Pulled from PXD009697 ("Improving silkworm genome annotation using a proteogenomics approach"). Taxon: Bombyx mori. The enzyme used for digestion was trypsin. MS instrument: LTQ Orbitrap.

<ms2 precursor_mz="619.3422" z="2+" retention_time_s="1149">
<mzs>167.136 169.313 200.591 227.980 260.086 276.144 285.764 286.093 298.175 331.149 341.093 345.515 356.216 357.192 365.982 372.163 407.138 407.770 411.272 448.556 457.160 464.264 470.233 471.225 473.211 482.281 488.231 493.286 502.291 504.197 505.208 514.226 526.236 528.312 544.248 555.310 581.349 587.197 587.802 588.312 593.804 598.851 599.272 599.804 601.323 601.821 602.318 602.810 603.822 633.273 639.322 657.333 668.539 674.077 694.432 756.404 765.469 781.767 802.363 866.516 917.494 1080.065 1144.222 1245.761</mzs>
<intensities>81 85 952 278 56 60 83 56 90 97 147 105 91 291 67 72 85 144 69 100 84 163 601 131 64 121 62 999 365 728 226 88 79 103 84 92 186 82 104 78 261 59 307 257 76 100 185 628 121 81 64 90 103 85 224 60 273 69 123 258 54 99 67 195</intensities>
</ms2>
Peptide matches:
1) YAHTAIVAHVR | confident, 99%
Modified residues: none; Precursor error: -2.3 ppm; Bonds covered: 6 of 10; Precursor neutral mass: 1236.670 Da; Order not fixed by the main ion series: Y1-A2, A8-R11
Fragment ions: y9-H2O++ (493.29), y9++ (502.29), y7 (765.47), y8 (866.52), y6 (694.43), y5 (581.35), y4 (482.28), b6 (657.33), b5 (544.25), b5-H2O (526.24), b3 (372.16), b4 (473.21), b6-H2O (639.32), b7 (756.40)